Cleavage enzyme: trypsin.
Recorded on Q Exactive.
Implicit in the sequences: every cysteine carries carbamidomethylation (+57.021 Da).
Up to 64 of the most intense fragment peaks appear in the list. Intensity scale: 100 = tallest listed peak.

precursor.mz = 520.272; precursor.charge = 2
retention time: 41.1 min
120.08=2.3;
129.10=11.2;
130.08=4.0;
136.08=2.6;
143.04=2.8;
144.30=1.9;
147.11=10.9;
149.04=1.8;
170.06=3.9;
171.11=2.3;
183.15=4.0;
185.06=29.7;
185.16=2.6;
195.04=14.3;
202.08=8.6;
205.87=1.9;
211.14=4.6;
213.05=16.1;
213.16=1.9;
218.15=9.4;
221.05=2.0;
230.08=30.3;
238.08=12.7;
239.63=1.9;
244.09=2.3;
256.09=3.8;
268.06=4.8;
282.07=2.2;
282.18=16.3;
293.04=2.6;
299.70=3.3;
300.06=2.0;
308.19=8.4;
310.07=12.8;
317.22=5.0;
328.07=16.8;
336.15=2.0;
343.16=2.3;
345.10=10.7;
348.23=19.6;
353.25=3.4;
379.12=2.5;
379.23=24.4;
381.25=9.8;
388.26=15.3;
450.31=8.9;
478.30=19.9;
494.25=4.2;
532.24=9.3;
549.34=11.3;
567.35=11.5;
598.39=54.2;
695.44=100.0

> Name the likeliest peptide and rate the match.
DNDPPIAVAK
Posterior probability: 0.99

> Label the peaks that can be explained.
129.10 = y1-H2O, 130.08 = y1-NH3, 147.11 = y1, 171.11 = int AV, 183.15 = int PI-CO, 202.08 = a2, 211.14 = int PI, 213.05 = b2-NH3, 218.15 = y2, 230.08 = b2, 282.18 = int PIA, 299.70 = y6++, 308.19 = int PPI, 317.22 = y3, 328.07 = b3-NH3, 345.10 = b3, 348.23 = y7++, 379.23 = int PPIA, 381.25 = int PIAV, 478.30 = int PPIAV, 549.34 = int PPIAVA, 598.39 = y6, 695.44 = y7

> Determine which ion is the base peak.
The peak at m/z 695.44 comes from y7, that is, the last 7 residues (PPIAVAK), charge 1+.

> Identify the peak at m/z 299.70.
The m/z 299.70 peak is y6++, meaning the last 6 residues (PIAVAK), charge 2+.